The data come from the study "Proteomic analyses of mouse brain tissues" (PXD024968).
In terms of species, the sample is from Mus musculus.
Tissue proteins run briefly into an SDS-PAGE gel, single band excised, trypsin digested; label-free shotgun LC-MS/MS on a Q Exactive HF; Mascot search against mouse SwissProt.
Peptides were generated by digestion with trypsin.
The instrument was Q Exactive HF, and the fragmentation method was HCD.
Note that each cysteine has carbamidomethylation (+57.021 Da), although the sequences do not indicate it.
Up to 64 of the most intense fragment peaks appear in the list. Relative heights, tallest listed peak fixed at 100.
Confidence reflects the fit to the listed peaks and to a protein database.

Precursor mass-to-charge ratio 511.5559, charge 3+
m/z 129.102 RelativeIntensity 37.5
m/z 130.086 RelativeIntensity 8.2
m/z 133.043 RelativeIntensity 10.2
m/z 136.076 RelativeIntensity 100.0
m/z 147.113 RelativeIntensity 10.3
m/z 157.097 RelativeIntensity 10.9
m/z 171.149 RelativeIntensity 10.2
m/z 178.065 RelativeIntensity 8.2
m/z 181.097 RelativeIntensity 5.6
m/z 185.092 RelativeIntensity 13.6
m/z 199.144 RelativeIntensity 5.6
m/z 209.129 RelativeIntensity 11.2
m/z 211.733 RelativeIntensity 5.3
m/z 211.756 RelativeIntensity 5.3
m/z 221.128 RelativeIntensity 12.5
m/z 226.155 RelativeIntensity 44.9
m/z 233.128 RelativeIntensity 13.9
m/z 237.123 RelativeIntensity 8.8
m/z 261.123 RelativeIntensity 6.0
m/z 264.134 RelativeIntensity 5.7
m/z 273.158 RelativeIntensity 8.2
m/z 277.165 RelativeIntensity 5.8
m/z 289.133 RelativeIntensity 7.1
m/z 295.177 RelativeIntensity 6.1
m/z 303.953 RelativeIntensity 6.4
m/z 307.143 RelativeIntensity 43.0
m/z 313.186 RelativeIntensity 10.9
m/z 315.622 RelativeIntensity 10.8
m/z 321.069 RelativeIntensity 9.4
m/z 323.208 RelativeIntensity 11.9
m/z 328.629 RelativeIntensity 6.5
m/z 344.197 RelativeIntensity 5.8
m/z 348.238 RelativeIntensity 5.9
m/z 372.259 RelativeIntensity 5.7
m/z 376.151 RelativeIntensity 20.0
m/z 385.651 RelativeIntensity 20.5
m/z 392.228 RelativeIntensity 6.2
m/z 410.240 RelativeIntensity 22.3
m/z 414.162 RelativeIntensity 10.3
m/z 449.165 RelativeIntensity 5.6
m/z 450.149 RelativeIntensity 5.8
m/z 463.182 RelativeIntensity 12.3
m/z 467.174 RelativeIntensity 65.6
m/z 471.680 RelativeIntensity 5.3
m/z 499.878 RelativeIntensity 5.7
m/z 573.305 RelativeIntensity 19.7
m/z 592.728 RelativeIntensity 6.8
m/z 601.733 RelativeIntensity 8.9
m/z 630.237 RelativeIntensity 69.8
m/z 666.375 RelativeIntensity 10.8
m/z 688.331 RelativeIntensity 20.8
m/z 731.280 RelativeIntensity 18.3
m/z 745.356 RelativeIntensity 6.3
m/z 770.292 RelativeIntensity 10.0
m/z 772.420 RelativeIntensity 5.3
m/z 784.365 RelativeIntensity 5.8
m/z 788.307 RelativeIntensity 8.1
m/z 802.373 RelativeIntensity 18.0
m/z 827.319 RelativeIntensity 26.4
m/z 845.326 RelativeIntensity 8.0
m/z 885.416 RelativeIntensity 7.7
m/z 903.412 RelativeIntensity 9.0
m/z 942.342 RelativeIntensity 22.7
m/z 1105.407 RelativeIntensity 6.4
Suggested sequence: KPSPYDGGTYCCK 99%
PTMs: only the fixed ones | Formula: C65H97N17O22S2 | Calculated mass: 1531.6436 Da | Precursor mass error: +1.5 ppm | Cleavages seen: 11 of 12 | Observed mass: 1531.646 Da
Annotation: 129.102 [y1-H2O] | 130.086 [y1-NH3] | 133.043 [imm. C(cam)] | 136.076 [imm. Y] | 147.113 [y1] | 157.097 [b3++] | 185.092 [int. PS] | 209.129 [b2-NH3] | 226.155 [b2] | 233.128 [int. PY-CO] | 261.123 [int. PY] | 289.133 [y2-H2O] | 295.177 [b3-H2O] | 307.143 [y2] | 313.186 [b3] | 315.622 [y4++] | 321.069 [int. CC] | 376.151 [int. PYD] | 385.651 [y6-H2O++] | 392.228 [b4-H2O] | 410.240 [b4] | 414.162 [y7-H2O++] | 449.165 [y3-H2O] | 450.149 [y3-NH3] | 463.182 [int. SPYD] | 467.174 [y3] | 471.680 [y8-H2O++] | 573.305 [b5] | 601.733 [y10-H2O++] | 630.237 [y4] | 688.331 [b6] | 731.280 [y5] | 745.356 [b7] | 770.292 [y6-H2O] | 784.365 [b8-H2O] | 788.307 [y6] | 802.373 [b8] | 827.319 [y7-H2O] | 845.326 [y7] | 885.416 [b9-H2O] | 903.412 [b9] | 942.342 [y8-H2O] | 1105.407 [y9-H2O]